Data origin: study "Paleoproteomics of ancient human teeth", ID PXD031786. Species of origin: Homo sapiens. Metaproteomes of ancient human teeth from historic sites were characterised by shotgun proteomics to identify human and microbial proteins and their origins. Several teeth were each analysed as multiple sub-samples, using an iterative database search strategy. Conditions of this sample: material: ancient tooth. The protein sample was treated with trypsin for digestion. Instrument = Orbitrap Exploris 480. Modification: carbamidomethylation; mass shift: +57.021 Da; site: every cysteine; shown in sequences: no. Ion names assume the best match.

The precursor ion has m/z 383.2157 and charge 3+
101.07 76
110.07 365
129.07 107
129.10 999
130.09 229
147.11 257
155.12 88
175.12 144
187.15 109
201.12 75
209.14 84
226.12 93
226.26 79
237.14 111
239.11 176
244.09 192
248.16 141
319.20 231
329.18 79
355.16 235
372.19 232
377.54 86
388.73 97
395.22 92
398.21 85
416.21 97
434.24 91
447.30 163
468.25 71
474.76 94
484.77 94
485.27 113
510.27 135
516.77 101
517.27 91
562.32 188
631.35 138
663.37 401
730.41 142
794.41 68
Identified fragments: 147.11 y1 | 248.16 y2 | 319.20 y3 | 447.30 y4 | 562.32 y5 | 663.37 y6 | 388.73 y7^2+ | 474.76 y9^2+ | 510.27 y10^2+ | 372.19 b4 | 485.27 b5 | 129.10 y1-18 | 130.09 y1-17 | 355.16 b4-17 | 468.25 b5-17 | 377.54 p-17^3+ | 101.07 internal AG-28 | 129.07 internal AG | 244.09 internal AGD | 416.21 internal TN[Deamidated]KA
Sequences that fit:
1) KAGDITN[Deamidated]KATK (0.99)
Matched intensity: 64%
Bond coverage: 9 of 10
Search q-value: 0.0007
Protein match: Integrin-binding sialoprotein (IBSP, P21815)
Location: 135-145
Neutral mass: 1146.625 Da
Stretches of unproven order: G3-D4